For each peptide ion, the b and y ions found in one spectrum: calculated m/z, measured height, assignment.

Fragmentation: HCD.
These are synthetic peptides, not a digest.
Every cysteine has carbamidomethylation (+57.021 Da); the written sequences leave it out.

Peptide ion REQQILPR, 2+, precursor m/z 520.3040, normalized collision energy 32
175.119 666 y_1
271.638 145 b_4(2+)
272.172 478 y_2
286.151 145 b_2
328.180 145 b_5(2+)
377.732 14 y_6(2+)
384.722 14 b_6(2+)
385.256 159 y_3
414.210 58 b_3
498.340 116 y_4
542.268 434 b_4
626.398 116 y_5
655.352 536 b_5
754.457 290 y_6
768.436 999 b_6
865.489 217 b_7
883.500 550 y_7

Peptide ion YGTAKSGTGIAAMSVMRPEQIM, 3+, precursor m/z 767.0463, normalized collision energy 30
150.058 726 y_1
221.092 111 b_2
263.142 565 y_2
322.140 121 b_3
391.201 40 y_3
393.177 141 b_4
412.201 40 b_9(2+)
468.743 343 b_10(2+)
504.261 616 b_11(2+)
521.272 131 b_5
539.780 444 b_12(2+)
605.300 101 b_13(2+)
617.296 333 y_5
648.816 71 b_14(2+)
665.325 61 b_7
766.373 111 b_8
773.397 484 y_6
823.394 444 b_9
841.921 737 b_17(2+)
904.438 979 y_7
936.479 404 b_10
954.969 212 b_19(2+)
989.500 61 y_19(2+)
1003.506 434 y_8
1007.516 333 b_11
1018.998 999 b_20(2+)
1068.534 141 y_21(2+)
1075.540 172 b_21(2+)
1078.553 434 b_12
1090.538 747 y_9
1221.579 262 y_10
1292.616 141 y_11
1363.653 50 y_12

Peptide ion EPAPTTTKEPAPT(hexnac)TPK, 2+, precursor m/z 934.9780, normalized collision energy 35
147.113 70 y_1
227.103 60 b_2
244.166 999 y_2
345.213 160 y_3
826.430 160 b_8
955.473 70 b_9
1171.620 40 y_9

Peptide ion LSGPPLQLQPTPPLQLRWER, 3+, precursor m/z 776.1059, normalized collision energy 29
175.119 79 y_1
201.123 91 b_2
258.145 34 b_3
452.250 45 b_5
549.314 23 y_8(2+)
565.334 57 b_6
597.841 136 y_9(2+)
648.365 23 y_10(2+)
693.393 102 b_7
696.891 999 y_11(2+)
760.920 386 y_12(2+)
806.477 45 b_8
817.462 647 y_13(2+)
881.492 363 y_14(2+)
934.536 45 b_9
938.034 136 y_15(2+)
986.560 715 y_16(2+)
1035.086 125 y_17(2+)
1063.597 227 y_18(2+)
1107.113 204 y_19(2+)

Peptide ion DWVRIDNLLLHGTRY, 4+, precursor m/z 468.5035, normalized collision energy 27
279.145 10 b_4(2+)
302.114 90 b_2
317.159 80 y_5(2+)
373.701 30 y_6(2+)
430.243 40 y_7(2+)
486.785 20 y_8(2+)
490.944 130 y_12(3+)
496.251 70 y_4
523.967 999 y_13(3+)
543.806 30 y_9(2+)
557.283 10 b_4
585.993 40 y_14(3+)
601.320 20 y_10(2+)
633.310 60 y_5
746.394 30 y_6